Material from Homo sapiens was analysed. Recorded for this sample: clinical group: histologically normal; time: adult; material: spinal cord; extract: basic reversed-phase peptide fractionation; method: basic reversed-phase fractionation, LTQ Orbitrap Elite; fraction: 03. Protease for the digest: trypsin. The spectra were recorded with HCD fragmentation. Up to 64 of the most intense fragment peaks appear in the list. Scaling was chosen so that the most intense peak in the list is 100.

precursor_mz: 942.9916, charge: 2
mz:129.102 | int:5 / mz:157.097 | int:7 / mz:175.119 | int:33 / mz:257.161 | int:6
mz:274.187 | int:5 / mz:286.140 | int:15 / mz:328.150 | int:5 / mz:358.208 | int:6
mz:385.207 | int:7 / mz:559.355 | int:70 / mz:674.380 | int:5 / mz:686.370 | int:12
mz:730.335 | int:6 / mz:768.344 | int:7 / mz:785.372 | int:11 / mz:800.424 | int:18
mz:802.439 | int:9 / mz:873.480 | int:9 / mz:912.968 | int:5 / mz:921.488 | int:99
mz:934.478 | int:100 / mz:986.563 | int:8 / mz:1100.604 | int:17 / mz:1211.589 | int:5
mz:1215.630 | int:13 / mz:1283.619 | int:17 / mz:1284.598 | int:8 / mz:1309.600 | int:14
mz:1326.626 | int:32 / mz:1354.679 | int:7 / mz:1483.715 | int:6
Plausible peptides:
1. (carb)-LEVERDNLAQDLATVR, 0.99
Elemental formula: C78H133N25O29 | Precursor mass error: -0.8 ppm | Intensity explained: 73% | From protein: Glial fibrillary acidic protein (GFAP, P14136) | Location: 137-152 | Organism: Homo sapiens | Neutral mass: 1883.969 Da
Peak labels:
175.119,y(1)
274.187,y(2)
559.355,y(5)
674.380,y(6)
802.439,y(7)
873.480,y(8)
986.563,y(9)
1100.604,y(10)
1215.630,y(11)
686.370,y(12) 2+
800.424,y(14) 2+
157.097,b(1)
286.140,b(2)
385.207,b(3)
785.372,b(6)
1211.589,b(10)
1326.626,b(11)
257.161,y(2)-NH3
358.208,y(3)-NH3
768.344,b(6)-NH3
1309.600,b(11)-NH3
129.102,a(1)
934.478,precursor-NH3 2+